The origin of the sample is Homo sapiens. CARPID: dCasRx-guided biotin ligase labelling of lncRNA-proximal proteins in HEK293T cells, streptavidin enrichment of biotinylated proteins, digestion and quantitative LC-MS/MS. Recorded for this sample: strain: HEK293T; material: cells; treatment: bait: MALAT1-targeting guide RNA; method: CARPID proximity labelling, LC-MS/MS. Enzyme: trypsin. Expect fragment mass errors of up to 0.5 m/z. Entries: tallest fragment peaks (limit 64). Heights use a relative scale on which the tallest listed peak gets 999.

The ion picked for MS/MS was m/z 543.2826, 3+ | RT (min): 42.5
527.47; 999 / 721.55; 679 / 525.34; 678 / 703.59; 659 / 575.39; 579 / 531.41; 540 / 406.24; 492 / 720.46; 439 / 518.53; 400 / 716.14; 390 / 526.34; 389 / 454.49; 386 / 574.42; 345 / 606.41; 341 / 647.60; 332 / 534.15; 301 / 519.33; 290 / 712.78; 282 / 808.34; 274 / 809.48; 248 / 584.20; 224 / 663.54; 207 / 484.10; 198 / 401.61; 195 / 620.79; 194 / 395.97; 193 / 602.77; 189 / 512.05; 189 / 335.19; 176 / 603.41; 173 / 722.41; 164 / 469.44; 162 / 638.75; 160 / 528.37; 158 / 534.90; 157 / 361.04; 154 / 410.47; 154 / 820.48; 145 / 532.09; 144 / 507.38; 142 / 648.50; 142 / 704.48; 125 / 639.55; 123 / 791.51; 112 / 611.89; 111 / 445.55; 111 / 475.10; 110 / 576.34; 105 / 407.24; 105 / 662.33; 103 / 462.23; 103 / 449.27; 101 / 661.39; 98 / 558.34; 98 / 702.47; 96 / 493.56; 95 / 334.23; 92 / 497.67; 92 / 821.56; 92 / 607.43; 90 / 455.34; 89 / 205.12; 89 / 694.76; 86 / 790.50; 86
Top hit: GFQ[Deamidated]QISFVNSIATSK
Posterior probability: 40%
Could also be: GFQQISFVN[Deamidated]SIATSK (confidence 30%); GFQQ[Deamidated]ISFVNSIATSK (confidence 25%)
Organism: Homo sapiens
Peaks accounted for for the first candidate: 335.19 = y3, 406.24 = y4, 519.33 = y5, 606.41 = y6, 720.46 = y7, 361.04 = y7++, 410.47 = y8++, 484.10 = y9++, 527.47 = y10++, 205.12 = b2, 334.23 = b3, 462.23 = b4, 575.39 = b5, 662.33 = b6, 512.05 = b9++, 611.89 = b11++, 647.60 = b12++, 558.34 = b5-NH3, 407.24 = y4 13C, 576.34 = b5 13C, 607.43 = y6 13C